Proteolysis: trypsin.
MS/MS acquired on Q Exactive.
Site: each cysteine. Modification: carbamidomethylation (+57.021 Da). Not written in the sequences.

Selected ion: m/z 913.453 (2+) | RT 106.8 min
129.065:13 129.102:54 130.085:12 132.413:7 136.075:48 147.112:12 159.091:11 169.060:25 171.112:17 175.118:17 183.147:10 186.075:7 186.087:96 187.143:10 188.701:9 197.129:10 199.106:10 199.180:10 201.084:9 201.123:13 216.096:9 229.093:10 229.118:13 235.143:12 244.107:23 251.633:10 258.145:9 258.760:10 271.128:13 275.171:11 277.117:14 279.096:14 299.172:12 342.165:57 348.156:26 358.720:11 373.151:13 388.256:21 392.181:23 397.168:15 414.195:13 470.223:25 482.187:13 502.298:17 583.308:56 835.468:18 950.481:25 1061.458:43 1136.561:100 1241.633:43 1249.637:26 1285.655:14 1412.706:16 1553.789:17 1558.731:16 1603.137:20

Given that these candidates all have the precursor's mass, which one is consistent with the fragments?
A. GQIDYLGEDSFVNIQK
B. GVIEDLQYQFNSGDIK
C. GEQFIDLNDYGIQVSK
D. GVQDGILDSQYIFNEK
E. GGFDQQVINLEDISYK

A, i.e. GQIDYLGEDSFVNIQK. How many b and y ions match? 12 for A, 1 for B, 1 for C, 1 for D and 1 for E.

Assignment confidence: 0.99
Explained peaks:
y1 147.112
y2 275.171
y3 388.256
y4 502.298
y7 835.468
y8 950.481
y10 1136.561
y11 1249.637
y12 1412.706
b2 186.087
b3 299.172
b4 414.195
y1-H2O 129.102
y1-NH3 130.085
y2-NH3 258.145
b2-NH3 169.060
b4-NH3 397.168
int. LG 171.112
int. ID-CO 201.123
int. ID 229.118
int. DY 279.096
int. IDY 392.181
imm(Y) 136.075